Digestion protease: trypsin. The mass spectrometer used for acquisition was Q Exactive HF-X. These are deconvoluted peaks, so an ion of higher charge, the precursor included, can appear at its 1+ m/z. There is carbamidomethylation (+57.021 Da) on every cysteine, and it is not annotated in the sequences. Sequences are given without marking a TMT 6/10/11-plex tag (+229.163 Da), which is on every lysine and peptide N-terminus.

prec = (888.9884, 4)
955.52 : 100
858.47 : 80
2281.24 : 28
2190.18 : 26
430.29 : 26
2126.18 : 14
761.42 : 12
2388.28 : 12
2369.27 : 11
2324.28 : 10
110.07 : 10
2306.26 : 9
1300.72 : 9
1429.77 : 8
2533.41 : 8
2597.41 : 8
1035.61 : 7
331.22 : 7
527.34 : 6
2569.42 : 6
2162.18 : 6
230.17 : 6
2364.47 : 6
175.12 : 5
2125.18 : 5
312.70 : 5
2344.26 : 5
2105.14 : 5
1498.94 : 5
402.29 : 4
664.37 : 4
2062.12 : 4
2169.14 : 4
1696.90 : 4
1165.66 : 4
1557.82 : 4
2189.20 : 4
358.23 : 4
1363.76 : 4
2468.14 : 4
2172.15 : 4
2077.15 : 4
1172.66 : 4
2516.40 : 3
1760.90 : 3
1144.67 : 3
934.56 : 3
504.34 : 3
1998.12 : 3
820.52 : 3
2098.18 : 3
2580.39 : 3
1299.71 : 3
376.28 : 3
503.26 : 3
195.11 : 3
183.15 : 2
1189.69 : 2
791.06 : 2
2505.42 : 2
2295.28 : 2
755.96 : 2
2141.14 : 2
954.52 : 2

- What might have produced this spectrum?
  #1 TVPPPVNTHQEQM[+15.9949]KQPTPLPPPCQK	99%

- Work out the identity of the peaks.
  376.28 = y1, 504.34 = y2, 664.37 = y3, 761.42 = y4, 858.47 = y5, 955.52 = y6, 1165.66 = y8, 1363.76 = y10, 331.22 = b1, 430.29 = b2, 527.34 = b3, 820.52 = b6, 934.56 = b7, 1035.61 = b8, 1172.66 = b9, 1300.72 = b10, 1429.77 = b11, 1557.82 = b12, 2062.12 = b14, 2190.18 = b15, 2388.28 = b17, 1299.71 = b19^2, 1998.12 = b14-CH4SO, 2126.18 = b15-CH4SO, 2172.15 = b15-H2O, 2324.28 = b17-CH4SO, 2580.39 = b19-H2O, 402.29 = a2, 1144.67 = a9, 2162.18 = a15, 195.11 = internal-PP, 110.07 = imm(H), 230.17 = tag ion

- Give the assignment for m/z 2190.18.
  m/z 2190.18: b15, the first 15 residues (TVPPPVNTHQEQMKQ), charge 1+.

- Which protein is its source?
  Involucrin (IVL, P07476), residues 22 to 46.

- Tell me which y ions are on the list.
  y1, y2, y3, y4, y5, y6, y8 and y10.

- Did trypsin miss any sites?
  1, located after K14.